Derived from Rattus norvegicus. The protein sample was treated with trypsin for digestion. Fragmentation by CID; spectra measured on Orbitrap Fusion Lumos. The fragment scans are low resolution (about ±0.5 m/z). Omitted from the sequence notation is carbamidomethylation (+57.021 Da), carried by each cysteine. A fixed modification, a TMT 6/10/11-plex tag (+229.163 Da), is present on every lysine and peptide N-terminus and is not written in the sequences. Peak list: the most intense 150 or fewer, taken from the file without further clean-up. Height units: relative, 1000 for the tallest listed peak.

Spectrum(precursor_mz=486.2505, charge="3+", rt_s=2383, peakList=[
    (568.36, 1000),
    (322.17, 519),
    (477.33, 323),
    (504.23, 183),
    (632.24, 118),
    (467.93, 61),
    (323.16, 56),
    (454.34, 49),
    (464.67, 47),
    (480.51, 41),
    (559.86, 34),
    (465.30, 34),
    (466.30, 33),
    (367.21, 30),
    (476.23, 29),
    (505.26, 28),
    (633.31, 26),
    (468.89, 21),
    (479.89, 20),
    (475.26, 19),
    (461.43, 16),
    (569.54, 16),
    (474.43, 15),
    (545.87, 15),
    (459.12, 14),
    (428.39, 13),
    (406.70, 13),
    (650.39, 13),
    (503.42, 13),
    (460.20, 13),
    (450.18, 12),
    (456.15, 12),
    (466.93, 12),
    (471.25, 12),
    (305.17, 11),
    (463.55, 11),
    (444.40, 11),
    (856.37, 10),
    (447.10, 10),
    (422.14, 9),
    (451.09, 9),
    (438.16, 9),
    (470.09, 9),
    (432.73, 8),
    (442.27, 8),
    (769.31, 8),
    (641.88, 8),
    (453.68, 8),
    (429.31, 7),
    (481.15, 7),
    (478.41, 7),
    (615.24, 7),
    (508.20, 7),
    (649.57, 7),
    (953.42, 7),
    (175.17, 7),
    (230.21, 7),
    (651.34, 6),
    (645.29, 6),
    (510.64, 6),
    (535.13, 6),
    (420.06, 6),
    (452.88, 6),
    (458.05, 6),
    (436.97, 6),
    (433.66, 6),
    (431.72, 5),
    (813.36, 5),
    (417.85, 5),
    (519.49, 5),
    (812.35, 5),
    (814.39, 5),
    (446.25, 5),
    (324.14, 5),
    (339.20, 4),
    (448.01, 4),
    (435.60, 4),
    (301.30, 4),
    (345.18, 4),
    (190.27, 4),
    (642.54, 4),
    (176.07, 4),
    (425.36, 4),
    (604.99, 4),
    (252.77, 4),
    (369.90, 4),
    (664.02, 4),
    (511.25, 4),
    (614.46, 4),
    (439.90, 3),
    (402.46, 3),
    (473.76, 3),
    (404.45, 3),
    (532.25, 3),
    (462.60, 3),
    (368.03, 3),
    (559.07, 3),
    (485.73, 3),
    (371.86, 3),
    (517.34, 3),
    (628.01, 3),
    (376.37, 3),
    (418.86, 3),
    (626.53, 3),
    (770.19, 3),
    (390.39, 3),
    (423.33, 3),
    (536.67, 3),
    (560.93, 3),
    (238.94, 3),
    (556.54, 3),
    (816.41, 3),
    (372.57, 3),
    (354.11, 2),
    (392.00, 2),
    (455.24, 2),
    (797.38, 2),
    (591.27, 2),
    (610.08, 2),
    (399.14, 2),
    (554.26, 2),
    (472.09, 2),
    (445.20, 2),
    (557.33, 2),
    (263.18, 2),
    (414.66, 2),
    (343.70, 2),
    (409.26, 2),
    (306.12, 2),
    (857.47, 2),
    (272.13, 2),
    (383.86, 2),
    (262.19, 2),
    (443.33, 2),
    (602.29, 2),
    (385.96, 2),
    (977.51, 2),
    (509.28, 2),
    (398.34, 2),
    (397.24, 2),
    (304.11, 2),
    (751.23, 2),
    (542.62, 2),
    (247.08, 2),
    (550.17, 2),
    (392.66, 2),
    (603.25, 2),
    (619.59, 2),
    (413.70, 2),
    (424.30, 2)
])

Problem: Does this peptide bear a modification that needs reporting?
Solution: No, nothing to report.

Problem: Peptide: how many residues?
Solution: A total of 10 residues.

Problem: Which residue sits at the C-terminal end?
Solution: Arginine (R)

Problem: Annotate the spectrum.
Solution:
mz,ion
322.17,y2 +FR
477.33,y8^2+
367.21,b1 +H
504.23,b2 +H
568.36,b8^2+
476.23,a2
480.51,precursor-H2O^3+
368.03,b1 isotope
505.26,b2 isotope

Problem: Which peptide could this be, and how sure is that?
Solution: HHPPNHADFR
Match confidence: secure, 99%

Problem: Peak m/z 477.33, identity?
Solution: That peak, m/z 477.33, is y8^2+: the last 8 residues (PPNHADFR), charge 2+.

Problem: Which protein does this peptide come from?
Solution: FERM, ARHGEF and pleckstrin domain-containing protein 1 (Farp1, F1LYQ8), residues 706 to 715.

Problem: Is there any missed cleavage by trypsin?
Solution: None present.

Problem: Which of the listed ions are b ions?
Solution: b1, b2 and b8.